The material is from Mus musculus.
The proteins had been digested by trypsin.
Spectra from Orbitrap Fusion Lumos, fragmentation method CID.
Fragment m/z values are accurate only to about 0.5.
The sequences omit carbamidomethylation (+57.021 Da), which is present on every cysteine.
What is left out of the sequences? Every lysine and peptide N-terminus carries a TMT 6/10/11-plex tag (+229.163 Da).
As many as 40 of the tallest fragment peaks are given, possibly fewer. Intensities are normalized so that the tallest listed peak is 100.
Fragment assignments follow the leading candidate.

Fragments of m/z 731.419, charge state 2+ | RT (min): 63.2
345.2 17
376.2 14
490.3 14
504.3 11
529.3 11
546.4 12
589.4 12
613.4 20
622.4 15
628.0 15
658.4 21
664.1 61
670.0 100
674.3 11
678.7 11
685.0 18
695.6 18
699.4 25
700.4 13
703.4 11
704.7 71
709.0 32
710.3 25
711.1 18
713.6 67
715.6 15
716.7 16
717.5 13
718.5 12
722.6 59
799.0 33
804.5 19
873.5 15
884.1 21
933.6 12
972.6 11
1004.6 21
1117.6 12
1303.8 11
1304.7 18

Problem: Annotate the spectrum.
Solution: 376.2 [y1 +K], 490.3 [y2 +N], 589.4 [y3 +V], 717.5 [y4 +Q], 804.5 [y5 +S], 933.6 [y6 +E], 1004.6 [y7 +A], 1117.6 [y8 +I], 345.2 [b1 +D], 529.3 [b3 +IA], 658.4 [b4 +E], 873.5 [b6 +SQ], 972.6 [b7 +V], 699.4 [y4-H2O], 722.6 [precursor-H2O(2+)], 700.4 [y4-H2O isotope]

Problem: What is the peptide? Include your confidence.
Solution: DIAESQVNK, probability 0.99